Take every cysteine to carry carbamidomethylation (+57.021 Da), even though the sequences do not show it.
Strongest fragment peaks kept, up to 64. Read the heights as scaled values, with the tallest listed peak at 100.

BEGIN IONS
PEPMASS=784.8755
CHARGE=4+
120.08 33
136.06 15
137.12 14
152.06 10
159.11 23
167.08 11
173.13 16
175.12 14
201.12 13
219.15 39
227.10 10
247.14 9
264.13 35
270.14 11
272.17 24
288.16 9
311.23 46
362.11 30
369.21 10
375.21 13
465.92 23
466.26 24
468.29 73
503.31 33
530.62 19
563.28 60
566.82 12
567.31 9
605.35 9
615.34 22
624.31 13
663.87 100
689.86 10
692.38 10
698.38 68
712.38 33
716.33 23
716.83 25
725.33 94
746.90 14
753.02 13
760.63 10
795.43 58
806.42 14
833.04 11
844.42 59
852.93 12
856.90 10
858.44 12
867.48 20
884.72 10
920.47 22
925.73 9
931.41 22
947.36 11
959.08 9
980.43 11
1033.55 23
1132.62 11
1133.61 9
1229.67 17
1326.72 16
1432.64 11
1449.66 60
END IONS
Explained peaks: y1 +R 175.12, y2 +P 272.17, y4 +PV 468.29, y5 +H 605.35, y6 +S 692.38, y7 +N 806.42, y8 +N 920.47, y9 +L 1033.55, y10 +V 1132.62, y10(2+) 566.82, y11 +P 1229.67, y11(2+) 615.34, y12 +P 1326.72, y12(2+) 663.87, y15(2+) +PPS(ph) 844.42, y15(3+) 563.28, b3 +RAF 375.21, b4 +K 503.31, b7 +PEE 858.44, b11(2+) 624.31, b13 +SD 1449.66, b13(2+) 725.33, y13-98(2+) 698.38, y14-98(2+) 746.90, y15-98(2+) 795.43, b6-17 712.38, b13-17 1432.64, b13-18(2+) 716.33, b13-17(2+) 716.83, b16-98(2+) 856.90, internal PE 227.10, internal PPS(ph) 362.11, Imm-F 120.08, y10(2+) 13C 567.31
Candidates, best first:
- RAFKPEETSSNSDPPS(ph)PPVLNNSHPVPR (confidence 99%)
Mods: phosphorylation on S16; Molecular formula: C132H207N40O47P; Theoretical neutral mass: 3135.4775 Da; Precursor error: -1.5 ppm; Intensity explained: 68%; Protein match: Zinc finger C3H1 domain-containing protein (ZFC3H1, O60293); Residues: 640-667; Measured neutral mass: 3135.473 Da

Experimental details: Source species: Homo sapiens. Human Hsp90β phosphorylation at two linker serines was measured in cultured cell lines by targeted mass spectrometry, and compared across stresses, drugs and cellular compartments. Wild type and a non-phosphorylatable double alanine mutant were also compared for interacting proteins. Measurements were performed with Orbitrap Fusion as the instrument.